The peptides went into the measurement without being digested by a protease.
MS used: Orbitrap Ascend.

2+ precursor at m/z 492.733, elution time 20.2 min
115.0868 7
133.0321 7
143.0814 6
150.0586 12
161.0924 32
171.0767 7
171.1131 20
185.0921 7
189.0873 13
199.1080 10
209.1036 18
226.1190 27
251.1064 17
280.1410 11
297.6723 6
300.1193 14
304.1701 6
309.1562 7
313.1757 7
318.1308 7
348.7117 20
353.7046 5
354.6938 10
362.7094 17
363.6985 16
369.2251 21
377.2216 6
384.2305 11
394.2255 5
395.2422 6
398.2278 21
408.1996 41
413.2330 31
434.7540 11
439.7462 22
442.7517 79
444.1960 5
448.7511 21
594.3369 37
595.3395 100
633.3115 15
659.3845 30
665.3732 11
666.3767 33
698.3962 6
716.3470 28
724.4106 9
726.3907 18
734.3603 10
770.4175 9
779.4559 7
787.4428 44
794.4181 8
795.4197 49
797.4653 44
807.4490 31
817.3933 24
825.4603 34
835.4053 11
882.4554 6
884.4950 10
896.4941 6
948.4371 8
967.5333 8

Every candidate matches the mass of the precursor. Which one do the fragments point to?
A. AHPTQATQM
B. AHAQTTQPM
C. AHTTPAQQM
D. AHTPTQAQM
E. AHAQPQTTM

Selected: E, AHAQPQTTM.

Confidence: confident
Identified fragments: 150.0586 y1; 209.1036 b2; 251.1064 y2; 280.1410 b3; 408.1996 b4; 633.3115 b6; 716.3470 b7-H2O; 734.3603 b7; 817.3933 b8-H2O; 835.4053 b8
Probably co-isolated: TSEAPQPPR [z=2] - 189.0873 b2; 318.1308 b3; 369.2251 y3; 594.3369 y5; 665.3732 y6; 794.4181 y7